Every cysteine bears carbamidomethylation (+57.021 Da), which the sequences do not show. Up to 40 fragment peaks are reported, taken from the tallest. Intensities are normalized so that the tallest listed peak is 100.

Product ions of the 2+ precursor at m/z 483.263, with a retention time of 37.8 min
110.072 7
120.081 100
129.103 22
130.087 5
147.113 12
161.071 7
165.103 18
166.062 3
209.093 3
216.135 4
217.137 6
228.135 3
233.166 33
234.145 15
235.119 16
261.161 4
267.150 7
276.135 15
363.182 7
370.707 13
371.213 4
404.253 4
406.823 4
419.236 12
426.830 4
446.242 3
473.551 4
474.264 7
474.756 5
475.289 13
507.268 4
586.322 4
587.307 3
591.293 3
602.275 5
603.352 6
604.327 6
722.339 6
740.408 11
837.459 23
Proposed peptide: QPHQAGLSK
Match probability: 0.99
Modifications: none
Molecular formula: C41H68N14O13
Calculated monoisotopic mass: 964.5090 Da
Species: Homo sapiens
Measured neutral mass: 964.511 Da
Order not shown by the fragments: G6-L7
Peak identities:
110.072 7 imm(H)
120.081 100 unknown
129.103 22 y1-H2O
130.087 5 y1-NH3
147.113 12 y1
161.071 7 unknown
165.103 18 unknown
166.062 3 unknown
209.093 3 b2-NH3
216.135 4 y2-H2O
217.137 6 unknown
228.135 3 unknown
233.166 33 unknown
234.145 15 y2
235.119 16 unknown
261.161 4 unknown
267.150 7 unknown
276.135 15 unknown
363.182 7 b3
370.707 13 y7^2
371.213 4 unknown
404.253 4 y4
406.823 4 unknown
419.236 12 y8^2
426.830 4 unknown
446.242 3 unknown
473.551 4 unknown
474.264 7 precursor-H2O^2
474.756 5 precursor-NH3^2
475.289 13 y5
507.268 4 unknown
586.322 4 y6-NH3
587.307 3 unknown
591.293 3 unknown
602.275 5 b6-NH3
603.352 6 y6
604.327 6 int PHQAGL
722.339 6 unknown
740.408 11 y7
837.459 23 y8

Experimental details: The specimen is from Homo sapiens. The data were collected using HCD fragmentation.